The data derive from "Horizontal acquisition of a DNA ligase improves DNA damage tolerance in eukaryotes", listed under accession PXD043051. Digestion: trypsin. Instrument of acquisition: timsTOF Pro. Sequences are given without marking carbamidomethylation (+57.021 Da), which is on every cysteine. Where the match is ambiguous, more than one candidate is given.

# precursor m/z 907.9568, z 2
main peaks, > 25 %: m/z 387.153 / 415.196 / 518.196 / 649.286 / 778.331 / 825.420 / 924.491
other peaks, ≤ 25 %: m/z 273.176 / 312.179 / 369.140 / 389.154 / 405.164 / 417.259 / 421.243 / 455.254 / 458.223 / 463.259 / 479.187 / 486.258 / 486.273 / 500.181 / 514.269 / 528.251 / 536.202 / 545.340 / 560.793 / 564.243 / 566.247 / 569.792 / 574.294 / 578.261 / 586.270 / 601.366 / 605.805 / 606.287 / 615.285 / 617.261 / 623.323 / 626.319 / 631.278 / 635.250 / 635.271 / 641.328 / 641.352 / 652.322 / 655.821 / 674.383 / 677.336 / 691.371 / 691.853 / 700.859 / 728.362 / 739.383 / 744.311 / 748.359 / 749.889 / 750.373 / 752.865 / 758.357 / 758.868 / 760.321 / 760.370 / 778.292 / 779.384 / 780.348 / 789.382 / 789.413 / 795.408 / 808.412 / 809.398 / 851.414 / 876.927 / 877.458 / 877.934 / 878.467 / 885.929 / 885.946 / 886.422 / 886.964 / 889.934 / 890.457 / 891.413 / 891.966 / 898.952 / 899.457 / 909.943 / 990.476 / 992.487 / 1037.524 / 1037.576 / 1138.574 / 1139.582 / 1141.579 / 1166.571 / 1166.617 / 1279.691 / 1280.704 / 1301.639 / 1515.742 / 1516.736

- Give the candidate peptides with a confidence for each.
  LWDVYTFTDEEIKR
How sure: confident
Other candidates: none found

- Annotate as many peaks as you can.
  545.34 -> y4+; 674.38 -> y5+; 789.41 -> y6+; 890.46 -> y7+; 1037.52 -> y8+; 1138.57 -> y9+; 569.79 -> y9++; 1301.64 -> y10+; 700.86 -> y11++; 1515.74 -> y12+; 758.36 -> y12++; 851.41 -> y13++; 415.20 -> b3+; 514.27 -> b4+; 677.34 -> b5+; 560.79 -> y9-H2O++; 691.85 -> y11-H2O++; 760.37 -> b6-H2O+; 486.27 -> a4+; 898.95 -> precursor-H2O++; 899.46 -> precursor-H2O++ isotope

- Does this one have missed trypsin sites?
  Cleavage was missed after K13, for a total of 1.

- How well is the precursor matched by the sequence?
  Against the calculated m/z of 907.9516, the error is +5.7 ppm.